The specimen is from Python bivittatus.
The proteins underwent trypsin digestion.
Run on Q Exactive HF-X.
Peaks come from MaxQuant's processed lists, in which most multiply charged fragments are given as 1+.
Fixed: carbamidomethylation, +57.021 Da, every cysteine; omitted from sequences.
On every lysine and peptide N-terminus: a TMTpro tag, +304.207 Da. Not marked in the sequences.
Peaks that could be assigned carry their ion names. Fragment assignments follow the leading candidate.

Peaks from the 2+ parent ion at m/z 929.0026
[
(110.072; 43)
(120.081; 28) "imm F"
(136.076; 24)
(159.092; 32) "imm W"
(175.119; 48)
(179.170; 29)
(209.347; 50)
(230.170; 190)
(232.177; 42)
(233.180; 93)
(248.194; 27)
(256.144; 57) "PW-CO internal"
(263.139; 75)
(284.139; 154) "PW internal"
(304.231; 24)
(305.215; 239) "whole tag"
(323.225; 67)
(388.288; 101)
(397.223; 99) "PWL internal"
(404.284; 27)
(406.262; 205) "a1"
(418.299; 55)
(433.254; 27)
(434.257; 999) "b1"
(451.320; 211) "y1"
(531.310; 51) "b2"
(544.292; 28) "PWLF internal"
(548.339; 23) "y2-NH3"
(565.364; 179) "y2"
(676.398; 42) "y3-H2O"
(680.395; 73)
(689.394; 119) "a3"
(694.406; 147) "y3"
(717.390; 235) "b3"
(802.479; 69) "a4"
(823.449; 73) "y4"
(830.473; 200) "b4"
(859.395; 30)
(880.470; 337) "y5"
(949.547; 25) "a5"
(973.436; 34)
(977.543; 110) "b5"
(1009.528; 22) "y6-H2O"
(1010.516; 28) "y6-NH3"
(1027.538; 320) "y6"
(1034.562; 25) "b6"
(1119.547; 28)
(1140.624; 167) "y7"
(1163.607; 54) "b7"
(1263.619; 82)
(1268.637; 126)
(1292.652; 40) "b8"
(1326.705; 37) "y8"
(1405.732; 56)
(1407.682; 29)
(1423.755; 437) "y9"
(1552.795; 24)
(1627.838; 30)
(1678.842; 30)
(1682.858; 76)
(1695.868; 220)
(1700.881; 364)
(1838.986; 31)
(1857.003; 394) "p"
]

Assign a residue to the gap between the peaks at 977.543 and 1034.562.
The step is 57.019; glycine (G) has residue mass 57.021 and matches it.

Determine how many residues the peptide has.
It contains 10 residues.

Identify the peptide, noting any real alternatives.
  EPWLFGEENK	0.99